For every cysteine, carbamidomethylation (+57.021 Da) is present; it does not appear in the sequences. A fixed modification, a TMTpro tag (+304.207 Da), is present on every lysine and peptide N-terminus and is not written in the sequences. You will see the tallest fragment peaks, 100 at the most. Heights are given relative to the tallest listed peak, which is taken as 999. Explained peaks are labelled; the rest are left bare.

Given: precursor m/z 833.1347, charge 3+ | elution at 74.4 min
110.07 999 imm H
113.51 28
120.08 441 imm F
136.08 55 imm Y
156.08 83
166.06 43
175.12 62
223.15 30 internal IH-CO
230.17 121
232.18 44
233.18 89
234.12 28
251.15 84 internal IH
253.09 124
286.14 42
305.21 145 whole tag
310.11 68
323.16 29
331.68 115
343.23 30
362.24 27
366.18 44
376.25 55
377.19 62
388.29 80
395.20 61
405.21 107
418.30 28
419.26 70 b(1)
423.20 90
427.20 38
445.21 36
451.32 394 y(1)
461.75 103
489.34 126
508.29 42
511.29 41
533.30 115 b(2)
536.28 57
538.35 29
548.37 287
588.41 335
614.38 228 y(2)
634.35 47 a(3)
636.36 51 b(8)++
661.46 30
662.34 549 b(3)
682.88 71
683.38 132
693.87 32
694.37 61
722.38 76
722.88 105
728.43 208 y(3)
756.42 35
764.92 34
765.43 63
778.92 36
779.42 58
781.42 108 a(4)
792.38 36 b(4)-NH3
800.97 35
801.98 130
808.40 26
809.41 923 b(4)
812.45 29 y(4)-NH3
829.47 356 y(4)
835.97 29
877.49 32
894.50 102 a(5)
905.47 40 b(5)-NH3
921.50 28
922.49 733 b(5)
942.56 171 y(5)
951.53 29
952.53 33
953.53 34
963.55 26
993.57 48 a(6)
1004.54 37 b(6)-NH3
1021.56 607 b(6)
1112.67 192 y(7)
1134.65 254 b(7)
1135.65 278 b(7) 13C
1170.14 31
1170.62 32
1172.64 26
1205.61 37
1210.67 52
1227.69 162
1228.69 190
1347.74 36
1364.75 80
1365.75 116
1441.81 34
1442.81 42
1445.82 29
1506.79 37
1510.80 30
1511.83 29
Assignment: NNEFIVIHNGIITNYK, 0.90
Modified residues: only the fixed ones; Molecular formula: C102[13C]14H183N25[15N]4O31; Theoretical neutral mass: 2496.3986 Da; Intensity explained: 61%; Bond coverage: 14 of 15; Species: Homo sapiens

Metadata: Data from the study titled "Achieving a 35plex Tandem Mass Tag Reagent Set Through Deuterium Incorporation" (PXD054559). The analysed material came from Homo sapiens. Conditions of this sample: material: cells. Protein digestion was performed with trypsin. The fragmentation method was HCD.